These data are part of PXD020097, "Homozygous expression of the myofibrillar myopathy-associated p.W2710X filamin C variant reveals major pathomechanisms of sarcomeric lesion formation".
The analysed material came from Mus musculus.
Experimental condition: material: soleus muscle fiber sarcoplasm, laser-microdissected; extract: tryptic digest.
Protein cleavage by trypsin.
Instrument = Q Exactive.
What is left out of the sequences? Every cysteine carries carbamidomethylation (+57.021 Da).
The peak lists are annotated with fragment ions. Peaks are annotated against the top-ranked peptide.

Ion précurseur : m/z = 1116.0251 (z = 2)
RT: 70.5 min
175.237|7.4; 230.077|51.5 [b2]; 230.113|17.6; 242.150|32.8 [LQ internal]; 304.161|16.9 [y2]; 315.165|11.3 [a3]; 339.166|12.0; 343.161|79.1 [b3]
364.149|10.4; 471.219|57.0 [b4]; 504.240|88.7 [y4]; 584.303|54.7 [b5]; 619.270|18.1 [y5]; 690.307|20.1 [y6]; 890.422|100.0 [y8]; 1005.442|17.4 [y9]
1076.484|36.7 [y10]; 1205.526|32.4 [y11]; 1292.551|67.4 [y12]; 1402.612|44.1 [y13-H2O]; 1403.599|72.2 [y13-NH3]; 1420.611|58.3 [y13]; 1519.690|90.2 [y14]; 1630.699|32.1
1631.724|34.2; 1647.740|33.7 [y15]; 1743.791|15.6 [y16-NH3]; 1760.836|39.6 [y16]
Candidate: NDLQLQVQSEADSLADAEER
Estimated confidence: secure
PTMs: none | Molecular formula: C90H147N27O39 | Theoretical neutral mass: 2230.0349 Da | Explained intensity: 90% | Cleavages seen: 15 of 19 | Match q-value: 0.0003 | Observed mass: 2230.036 Da